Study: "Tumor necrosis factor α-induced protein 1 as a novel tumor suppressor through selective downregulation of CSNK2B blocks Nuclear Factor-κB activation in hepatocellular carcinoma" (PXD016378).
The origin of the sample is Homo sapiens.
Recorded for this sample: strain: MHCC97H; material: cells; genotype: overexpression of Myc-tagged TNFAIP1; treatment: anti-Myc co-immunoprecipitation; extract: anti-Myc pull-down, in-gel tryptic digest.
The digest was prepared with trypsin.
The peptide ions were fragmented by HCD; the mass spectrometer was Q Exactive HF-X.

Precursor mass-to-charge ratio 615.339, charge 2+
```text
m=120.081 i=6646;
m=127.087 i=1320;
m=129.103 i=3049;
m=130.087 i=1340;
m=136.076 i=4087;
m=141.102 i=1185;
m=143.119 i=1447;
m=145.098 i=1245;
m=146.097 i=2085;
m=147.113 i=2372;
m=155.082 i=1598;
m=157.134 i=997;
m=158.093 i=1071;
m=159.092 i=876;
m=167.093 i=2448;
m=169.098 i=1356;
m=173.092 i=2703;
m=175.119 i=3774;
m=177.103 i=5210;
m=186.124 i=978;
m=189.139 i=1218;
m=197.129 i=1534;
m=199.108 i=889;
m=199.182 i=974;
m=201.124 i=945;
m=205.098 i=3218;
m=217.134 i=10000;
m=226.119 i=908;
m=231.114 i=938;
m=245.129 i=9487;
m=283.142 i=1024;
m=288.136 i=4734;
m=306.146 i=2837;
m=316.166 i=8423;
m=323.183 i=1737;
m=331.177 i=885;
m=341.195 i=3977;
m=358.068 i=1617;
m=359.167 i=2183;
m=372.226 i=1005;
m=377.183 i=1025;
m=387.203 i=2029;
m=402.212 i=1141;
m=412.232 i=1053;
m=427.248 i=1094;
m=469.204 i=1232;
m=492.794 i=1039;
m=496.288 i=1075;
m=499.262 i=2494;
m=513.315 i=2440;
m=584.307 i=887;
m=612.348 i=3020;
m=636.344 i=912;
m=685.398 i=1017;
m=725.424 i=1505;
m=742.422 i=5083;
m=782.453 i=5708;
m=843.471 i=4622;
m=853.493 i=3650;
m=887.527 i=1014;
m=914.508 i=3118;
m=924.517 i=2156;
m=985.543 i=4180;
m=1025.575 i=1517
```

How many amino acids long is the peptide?
12 residues in total.

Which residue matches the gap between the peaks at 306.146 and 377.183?
A difference of 71.037 is observed; it matches alanine (A), residue mass 71.037.

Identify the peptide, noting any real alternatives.
GFTAAGILSAH[+57.0215]K, 90%

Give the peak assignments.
{"147.113": "y1", "341.195": "y2", "412.232": "y3", "499.262": "y4", "612.348": "y5", "725.424": "y6", "782.453": "y7", "853.493": "y8", "427.248": "y8^2", "924.517": "y9", "1025.575": "y10", "205.098": "b2", "306.146": "b3", "377.183": "b4", "129.103": "y1-H2O", "130.087": "y1-NH3", "323.183": "y2-H2O", "288.136": "b3-H2O", "359.167": "b4-H2O", "177.103": "a2", "120.081": "F immonium"}

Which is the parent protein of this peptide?
Pyrroline-5-carboxylate reductase 2 (PYCR2, Q96C36), residues 18 to 29.

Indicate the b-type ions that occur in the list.
b2, b3 and b4.